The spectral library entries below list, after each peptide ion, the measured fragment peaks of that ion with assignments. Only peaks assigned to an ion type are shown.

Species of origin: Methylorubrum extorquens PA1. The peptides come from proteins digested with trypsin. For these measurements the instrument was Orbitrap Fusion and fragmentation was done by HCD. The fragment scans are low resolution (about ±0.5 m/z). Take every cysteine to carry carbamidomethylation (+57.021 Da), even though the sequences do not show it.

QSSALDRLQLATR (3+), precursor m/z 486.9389
175.15 820 <y1>
198.08 426 <b2-H2O>
199.15 836 <b2-NH3>
276.11 253 <y2>
347.16 413 <y3>
429.43 2321 <y7++>
460.30 829 <y4>
469.19 779 <b5-H2O>
470.09 253 <b5-H2O 13C>
478.22 2252 <y8-NH3++ or y8-H2O++>
480.97 10000 <prec-H2O+++>
543.51 4744 <y9++>
578.85 1276 <y10++>
588.37 367 <y5>
622.45 4033 <y11++>
665.85 764 <y12++>
Match probability: 99%